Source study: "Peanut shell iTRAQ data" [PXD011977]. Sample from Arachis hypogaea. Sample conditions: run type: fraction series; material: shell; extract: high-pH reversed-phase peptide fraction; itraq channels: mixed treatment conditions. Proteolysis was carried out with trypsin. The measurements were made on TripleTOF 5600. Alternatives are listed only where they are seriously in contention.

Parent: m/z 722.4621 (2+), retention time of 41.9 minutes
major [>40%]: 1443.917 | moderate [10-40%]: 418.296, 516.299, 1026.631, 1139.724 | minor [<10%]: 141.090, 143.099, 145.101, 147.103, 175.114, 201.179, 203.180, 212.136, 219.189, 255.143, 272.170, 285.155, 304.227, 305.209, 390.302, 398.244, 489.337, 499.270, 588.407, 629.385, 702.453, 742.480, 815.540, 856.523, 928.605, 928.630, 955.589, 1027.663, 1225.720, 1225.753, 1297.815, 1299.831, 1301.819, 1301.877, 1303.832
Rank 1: [+304.2054]-LAVNLIPFPR
Probability correct: 99%
Modified residues: an iTRAQ 8-plex tag on the N-terminus; Chemical formula: C62[13C]7H114N17[15N]O15; Calculated monoisotopic mass: 1442.8916 Da; Precursor mass error: +12.5 ppm; Share of listed intensity explained: 71%; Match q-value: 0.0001; Neutral mass: 1442.910 Da
Annotated peaks:
- y2, 272.170
- y4, 516.299
- y5, 629.385
- y6, 742.480
- y7, 856.523
- y8, 955.589
- y9, 1026.631
- b1, 418.296
- b2, 489.337
- b3, 588.407
- b4, 702.453
- b5, 815.540
- b6, 928.605
- y2-NH3, 255.143
- y4-NH3, 499.270
- a1, 390.302
- precursor, 1443.917
- internal-AVNL, 398.244